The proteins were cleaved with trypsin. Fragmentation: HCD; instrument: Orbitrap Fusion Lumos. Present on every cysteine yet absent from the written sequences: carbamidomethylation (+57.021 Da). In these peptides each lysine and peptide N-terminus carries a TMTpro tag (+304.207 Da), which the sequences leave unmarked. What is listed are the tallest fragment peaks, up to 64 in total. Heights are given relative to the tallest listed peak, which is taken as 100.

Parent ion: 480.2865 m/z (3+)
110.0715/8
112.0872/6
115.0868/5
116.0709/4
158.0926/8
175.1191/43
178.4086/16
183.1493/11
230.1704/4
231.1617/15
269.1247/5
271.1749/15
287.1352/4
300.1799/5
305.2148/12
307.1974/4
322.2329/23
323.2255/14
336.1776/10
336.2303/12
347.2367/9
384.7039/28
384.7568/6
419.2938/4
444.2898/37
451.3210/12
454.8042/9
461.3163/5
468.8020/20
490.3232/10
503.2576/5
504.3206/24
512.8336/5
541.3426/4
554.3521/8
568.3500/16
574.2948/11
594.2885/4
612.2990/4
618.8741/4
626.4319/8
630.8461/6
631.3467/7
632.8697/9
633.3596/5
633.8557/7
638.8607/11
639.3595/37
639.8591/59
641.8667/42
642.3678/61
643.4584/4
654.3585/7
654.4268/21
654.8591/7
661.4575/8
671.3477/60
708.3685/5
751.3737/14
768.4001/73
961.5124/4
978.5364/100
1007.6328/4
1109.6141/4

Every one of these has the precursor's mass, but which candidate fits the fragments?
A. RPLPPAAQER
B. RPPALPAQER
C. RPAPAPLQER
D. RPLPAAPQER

Option A.

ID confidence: very high
Fragment ions: 175.1191: y1; 503.2576: y4; 574.2948: y5; 671.3477: y6; 336.1776: y6^2; 768.4001: y7; 384.7039: y7^2; 978.5364: y9; 461.3163: b1; 231.1617: b1^2; 336.2303: b3^2; 384.7568: b4^2; 468.8020: b6^2; 1007.6328: b7; 504.3206: b7^2; 568.3500: b8^2; 632.8697: b9^2; 158.0926: y1-NH3; 287.1352: y2-NH3; 751.3737: y7-NH3; 961.5124: y9-NH3; 541.3426: b2-NH3; 271.1749: b2-NH3^2; 654.4268: b3-NH3; 643.4584: a3; 594.2885: PPAAQE internal; 112.0872: immonium R-NH3; 305.2148: whole tag